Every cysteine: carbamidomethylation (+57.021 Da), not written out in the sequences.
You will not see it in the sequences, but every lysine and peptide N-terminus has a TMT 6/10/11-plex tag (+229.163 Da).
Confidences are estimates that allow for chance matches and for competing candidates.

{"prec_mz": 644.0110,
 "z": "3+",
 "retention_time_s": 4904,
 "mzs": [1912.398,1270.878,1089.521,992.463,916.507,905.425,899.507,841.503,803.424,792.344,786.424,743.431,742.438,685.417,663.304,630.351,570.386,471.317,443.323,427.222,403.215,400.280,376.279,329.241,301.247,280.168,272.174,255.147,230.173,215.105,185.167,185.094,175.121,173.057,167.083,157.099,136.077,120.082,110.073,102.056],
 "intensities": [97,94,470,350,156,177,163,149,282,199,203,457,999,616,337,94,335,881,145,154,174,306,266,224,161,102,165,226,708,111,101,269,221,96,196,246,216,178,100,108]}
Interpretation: VAAVDGVPSLEMEMPR, confident, 99%
Modifications: only the fixed ones; Elemental formula: C80[13C]4H141N20[15N]O26S2; Calculated mass: 1928.9903 Da; Intensity explained: 76%; Bonds covered: 14 of 15; From protein: Proactivator polypeptide-like 1 (Psapl1, Q8C1C1); Measured neutral mass: 1929.011 Da; Stretches of unproven order: M12-E13
Fragment annotation:
  175.12 y1+
  272.17 y2+
  403.22 y3+
  663.30 y5+
  792.34 y6+
  905.43 y7+
  992.46 y8+
  1089.52 y9+
  329.24 b1+
  400.28 b2+
  471.32 b3+
  570.39 b4+
  685.42 b5+
  742.44 b6+
  841.50 b7+
  255.15 y2-NH3+
  301.25 a1+
  443.32 a3+
  157.10 int. GV
  167.08 int. PS-H2O
  173.06 int. DG
  185.09 int. PS
  215.11 int. VD
  427.22 int. PSLE
  102.06 imm E
  230.17 intact tag

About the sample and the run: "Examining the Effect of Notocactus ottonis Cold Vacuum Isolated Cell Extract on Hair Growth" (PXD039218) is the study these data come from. Sample conditions: organism: Mus musculus; material: skin; treatment: vehicle (propylene glycol, ethanol, water); time: 1 week; fraction: 4. Digestion protease: trypsin. Instrument: Q Exactive (fragmentation by HCD).